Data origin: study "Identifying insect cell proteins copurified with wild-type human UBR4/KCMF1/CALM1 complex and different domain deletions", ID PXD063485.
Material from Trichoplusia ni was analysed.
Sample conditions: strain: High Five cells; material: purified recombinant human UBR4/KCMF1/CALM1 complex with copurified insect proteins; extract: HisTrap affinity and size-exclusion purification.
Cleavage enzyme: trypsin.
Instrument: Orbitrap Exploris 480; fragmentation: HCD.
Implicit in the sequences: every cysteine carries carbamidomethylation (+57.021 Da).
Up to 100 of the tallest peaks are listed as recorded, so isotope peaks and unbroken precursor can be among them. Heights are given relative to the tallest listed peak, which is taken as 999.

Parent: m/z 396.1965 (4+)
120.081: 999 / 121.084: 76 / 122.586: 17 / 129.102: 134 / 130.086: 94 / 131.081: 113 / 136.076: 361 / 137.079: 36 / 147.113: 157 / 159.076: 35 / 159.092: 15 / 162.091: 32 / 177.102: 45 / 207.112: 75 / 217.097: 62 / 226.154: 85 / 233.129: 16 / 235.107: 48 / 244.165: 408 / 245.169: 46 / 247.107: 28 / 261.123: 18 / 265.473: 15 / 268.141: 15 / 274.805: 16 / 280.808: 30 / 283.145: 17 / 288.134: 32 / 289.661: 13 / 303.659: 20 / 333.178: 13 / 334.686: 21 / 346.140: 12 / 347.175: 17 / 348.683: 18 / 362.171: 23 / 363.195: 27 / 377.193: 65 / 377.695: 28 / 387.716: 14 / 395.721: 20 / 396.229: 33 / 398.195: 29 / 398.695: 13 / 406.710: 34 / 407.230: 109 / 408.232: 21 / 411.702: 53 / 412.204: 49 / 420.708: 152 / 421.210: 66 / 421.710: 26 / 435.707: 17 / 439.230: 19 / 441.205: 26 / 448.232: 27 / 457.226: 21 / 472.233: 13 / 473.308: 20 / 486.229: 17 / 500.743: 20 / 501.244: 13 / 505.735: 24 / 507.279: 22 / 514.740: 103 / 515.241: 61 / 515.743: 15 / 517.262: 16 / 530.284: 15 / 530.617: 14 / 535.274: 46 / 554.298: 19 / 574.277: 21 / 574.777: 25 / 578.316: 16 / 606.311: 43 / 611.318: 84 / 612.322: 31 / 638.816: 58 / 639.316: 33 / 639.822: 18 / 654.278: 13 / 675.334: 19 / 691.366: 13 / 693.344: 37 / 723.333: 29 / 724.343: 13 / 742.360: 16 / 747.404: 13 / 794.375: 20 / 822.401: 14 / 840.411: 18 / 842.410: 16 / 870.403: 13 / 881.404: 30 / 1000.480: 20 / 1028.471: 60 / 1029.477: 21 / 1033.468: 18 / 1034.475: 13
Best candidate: FSAPRHGSMGFYPK, probability 99%
PTMs: none; Mass error: +0.7 ppm; Matched intensity: 79%; Bond coverage: 10 of 13; Protein match: 60S ribosomal protein L3 (LOC113506956, A0A7E5WYP5); Organism: Trichoplusia ni; Observed mass: 1580.757 Da; Order not fixed by the main ion series: F1-S2, P4-H6
Fragment annotation: 120.081: imm. F; 121.084: imm. F M+1; 122.586: y(2)(2+); 129.102: y(1)-H2O; 130.086: y(1)-NH3; 131.081: internal-SA-CO; 136.076: imm. Y; 137.079: imm. Y M+1; 147.113: y(1); 159.076: internal-SA; 207.112: a(2); 217.097: b(2)-H2O; 226.154: y(2)-H2O; 233.129: internal-YP-CO; 235.107: b(2); 244.165: y(2); 245.169: y(2) M+1; 261.123: internal-YP; 280.808: b(8)(3+); 288.134: b(3)-H2O; 348.683: b(6)(2+); 377.193: b(7)(2+); 377.695: b(7)(2+) M+1; 407.230: y(3); 408.232: y(3) M+1; 411.702: b(8)-H2O(2+); 412.204: b(8)-H2O(2+) M+1; 420.708: b(8)(2+); 421.210: b(8)(2+) M+1; 421.710: b(8)(2+) M+2; 486.229: b(9)(2+); 505.735: b(10)-H2O(2+); 514.740: b(10)(2+); 515.241: b(10)(2+) M+1; 515.743: b(10)(2+) M+2; 535.274: internal-PRHGS; 554.298: y(4); 611.318: y(5); 612.322: y(5) M+1; 638.816: y(11)(2+); 639.316: y(11)(2+) M+1; 639.822: y(11)(2+) M+2; 742.360: y(6); 822.401: b(8)-H2O; 840.411: b(8); 1000.480: a(10); 1028.471: b(10); 1029.477: b(10) M+1